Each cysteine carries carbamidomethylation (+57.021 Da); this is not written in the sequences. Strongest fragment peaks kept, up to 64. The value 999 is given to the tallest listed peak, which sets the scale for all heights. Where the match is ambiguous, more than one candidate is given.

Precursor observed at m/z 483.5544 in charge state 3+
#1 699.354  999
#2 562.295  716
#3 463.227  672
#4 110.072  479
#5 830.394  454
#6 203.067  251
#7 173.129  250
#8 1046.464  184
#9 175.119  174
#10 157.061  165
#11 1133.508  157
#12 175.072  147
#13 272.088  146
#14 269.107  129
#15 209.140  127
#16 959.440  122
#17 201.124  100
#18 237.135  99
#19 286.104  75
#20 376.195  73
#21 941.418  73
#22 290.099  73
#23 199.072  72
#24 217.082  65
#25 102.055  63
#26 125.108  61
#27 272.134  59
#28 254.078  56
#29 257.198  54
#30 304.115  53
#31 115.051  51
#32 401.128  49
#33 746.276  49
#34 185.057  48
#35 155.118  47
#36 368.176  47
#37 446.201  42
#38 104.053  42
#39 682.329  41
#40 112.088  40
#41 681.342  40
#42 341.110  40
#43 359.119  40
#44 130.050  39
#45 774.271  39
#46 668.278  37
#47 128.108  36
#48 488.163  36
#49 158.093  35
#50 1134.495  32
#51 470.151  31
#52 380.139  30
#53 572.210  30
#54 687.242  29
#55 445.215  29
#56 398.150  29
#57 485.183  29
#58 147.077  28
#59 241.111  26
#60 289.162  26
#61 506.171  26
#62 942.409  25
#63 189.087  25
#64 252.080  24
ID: LSDSSEMHVSSNR
Match probability: 0.99
Modifications: none; Formula: C56H93N19O24S; Error: +3.6 ppm; Bond coverage: 12 of 12
Marked peaks:
175.119: y1
289.162: y2
376.195: y3
463.227: y4
562.295: y5
699.354: y6
830.394: y7
959.440: y8
1046.464: y9
1133.508: y10
668.278: y12^2
201.124: b2
158.093: y1-NH3
272.134: y2-NH3
445.215: y4-H2O
446.201: y4-NH3
681.342: y6-H2O
682.329: y6-NH3
942.409: y8-NH3
173.129: a2
147.077: int(SS-CO)
157.061: int(SS-H2O)
175.072: int(SS)
185.057: int(SD-H2O)
189.087: int(SE-CO)
199.072: int(SE-H2O)
203.067: int(SD)
209.140: int(HV-CO)
217.082: int(SE)
237.135: int(HV)
241.111: int(MH-CO)
269.107: int(MH)
272.088: int(SDS-H2O)
286.104: int(SSE-H2O)
290.099: int(SDS)
304.115: int(SSE)
368.176: int(MHV)
380.139: int(EMH-H2O)
398.150: int(EMH)
485.183: int(SEMH)
102.055: imm E
104.053: imm M
110.072: imm H
112.088: imm R-NH3

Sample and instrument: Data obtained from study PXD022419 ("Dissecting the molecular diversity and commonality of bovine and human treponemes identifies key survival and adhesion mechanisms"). Sample conditions: material: cell pellet. Cleavage enzyme: trypsin. Run on Q Exactive.